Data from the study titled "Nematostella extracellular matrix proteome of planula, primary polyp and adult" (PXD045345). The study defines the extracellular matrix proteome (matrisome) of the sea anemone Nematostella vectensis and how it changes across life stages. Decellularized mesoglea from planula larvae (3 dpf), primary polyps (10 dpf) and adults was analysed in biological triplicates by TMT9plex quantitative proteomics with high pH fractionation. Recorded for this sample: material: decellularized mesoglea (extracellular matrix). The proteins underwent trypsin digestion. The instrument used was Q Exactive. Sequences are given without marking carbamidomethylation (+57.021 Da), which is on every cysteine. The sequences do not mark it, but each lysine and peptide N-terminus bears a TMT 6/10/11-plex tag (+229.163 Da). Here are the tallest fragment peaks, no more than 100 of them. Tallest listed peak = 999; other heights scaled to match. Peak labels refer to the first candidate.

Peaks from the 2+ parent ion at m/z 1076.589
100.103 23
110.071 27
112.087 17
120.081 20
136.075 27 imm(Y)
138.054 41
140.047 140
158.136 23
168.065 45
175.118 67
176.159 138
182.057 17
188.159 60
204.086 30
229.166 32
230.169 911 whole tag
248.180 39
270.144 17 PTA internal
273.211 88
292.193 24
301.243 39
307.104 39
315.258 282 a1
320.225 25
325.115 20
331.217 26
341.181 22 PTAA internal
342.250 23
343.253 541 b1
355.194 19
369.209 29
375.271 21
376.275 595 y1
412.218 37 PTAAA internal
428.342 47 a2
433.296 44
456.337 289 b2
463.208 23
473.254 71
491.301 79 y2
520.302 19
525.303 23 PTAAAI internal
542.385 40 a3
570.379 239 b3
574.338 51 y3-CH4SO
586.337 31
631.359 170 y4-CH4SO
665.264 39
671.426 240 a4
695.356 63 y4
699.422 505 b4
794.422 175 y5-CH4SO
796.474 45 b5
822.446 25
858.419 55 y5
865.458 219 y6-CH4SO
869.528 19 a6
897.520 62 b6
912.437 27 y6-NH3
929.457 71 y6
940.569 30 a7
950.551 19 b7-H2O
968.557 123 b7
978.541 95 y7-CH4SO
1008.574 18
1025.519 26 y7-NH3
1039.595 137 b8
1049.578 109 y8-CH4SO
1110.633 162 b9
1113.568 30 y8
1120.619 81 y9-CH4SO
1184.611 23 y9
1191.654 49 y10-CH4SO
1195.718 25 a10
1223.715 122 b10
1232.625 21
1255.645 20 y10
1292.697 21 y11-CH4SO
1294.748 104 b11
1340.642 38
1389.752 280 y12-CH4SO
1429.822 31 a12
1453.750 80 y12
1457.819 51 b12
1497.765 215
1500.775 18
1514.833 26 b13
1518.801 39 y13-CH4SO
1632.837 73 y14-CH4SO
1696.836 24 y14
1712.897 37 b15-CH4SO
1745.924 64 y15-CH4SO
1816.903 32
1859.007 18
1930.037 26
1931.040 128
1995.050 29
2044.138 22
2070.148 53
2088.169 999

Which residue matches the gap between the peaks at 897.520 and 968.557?
Gap: 71.037 | Match: alanine (A) | Residue mass: 71.037

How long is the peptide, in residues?
Residues: 16.

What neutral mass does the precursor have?
Taking the proton mass 1.00728 off the m/z and then multiplying by 2 gives 2151.163 Da.

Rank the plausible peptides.
* IINEPTAAAIAYGM(ox)DK, confident, 99%

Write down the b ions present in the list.
b1, b2, b3, b4, b5, b6, b7, b8, b9, b10, b11, b12 and b13.